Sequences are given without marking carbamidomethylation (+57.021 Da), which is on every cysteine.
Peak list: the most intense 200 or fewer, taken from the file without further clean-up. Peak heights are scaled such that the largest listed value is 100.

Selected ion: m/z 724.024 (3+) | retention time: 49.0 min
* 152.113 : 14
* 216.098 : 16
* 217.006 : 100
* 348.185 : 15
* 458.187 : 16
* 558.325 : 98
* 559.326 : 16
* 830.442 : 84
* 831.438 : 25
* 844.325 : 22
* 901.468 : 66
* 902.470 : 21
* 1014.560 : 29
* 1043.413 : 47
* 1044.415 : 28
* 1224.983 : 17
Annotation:
  348.185 y3 +SNK
  558.325 y5 +PL
  830.442 y8 +GSQ
  901.468 y9 +A
  1014.560 y10 +I
  844.325 b7
  1043.413 b9 +AQ
  216.098 internal SQ
  559.326 y5 iso1
  831.438 y8 iso1
  902.470 y9 iso1
  1044.415 b9 iso1
Call: TPNNECQAQIIAGSQPLSNK (0.90)
Modifications: only the fixed ones; Chemical formula: C89H148N28O33S; Theoretical neutral mass: 2169.0484 Da; Share of listed intensity explained: 76%; Backbone bonds with an ion: 7 of 19; Protein: Putative competence-damage inducible protein (cinA, Q8DRX2); Protein positions: 112-131; Precursor neutral mass: 2169.050 Da; Order not fixed by the main ion series: T1-Q7, A8-Q9, G13-Q15, P16-L17, S18-K20

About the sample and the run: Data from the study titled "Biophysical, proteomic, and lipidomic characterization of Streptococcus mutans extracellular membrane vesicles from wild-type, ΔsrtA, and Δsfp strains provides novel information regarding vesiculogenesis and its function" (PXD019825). Sample: Streptococcus mutans serotype C. The protein sample was treated with trypsin for digestion. The experiment used Q Exactive HF as its mass spectrometer.